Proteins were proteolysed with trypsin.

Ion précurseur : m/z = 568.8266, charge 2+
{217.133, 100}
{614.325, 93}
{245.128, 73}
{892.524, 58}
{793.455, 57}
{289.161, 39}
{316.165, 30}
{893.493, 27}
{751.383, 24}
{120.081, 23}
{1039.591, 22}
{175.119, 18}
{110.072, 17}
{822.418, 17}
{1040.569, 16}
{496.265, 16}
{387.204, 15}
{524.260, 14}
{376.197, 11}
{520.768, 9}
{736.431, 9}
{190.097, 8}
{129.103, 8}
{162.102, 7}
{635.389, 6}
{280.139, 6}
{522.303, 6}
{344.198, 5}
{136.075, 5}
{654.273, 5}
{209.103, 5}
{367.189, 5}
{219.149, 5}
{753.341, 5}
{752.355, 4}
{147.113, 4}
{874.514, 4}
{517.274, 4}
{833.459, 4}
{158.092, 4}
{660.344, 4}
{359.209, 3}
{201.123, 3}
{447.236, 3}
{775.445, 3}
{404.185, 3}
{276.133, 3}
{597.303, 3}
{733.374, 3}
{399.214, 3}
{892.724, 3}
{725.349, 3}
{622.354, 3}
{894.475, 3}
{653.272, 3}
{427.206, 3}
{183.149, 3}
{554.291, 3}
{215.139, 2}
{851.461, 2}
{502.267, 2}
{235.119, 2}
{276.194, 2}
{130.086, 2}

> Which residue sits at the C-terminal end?
Arginine, i.e. R.

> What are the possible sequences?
{"PFVGTLTFVR": "99%"}

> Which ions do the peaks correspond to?
y1 at 175.119, y4 at 522.303, y5 at 635.389, y6 at 736.431, y7 at 793.455, y8 at 892.524, y9 at 1039.591, b2 at 245.128, b3 at 344.198, b5 at 502.267, y1-NH3 at 158.092, y7-H2O at 775.445, y8-H2O at 874.514, a2 at 217.133, int(TL) at 215.139, Imm-F at 120.081

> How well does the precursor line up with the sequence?
By calculation the m/z is 568.8268, which means an error of -0.3 ppm.

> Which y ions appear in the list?
y1, y4, y5, y6, y7, y8 and y9.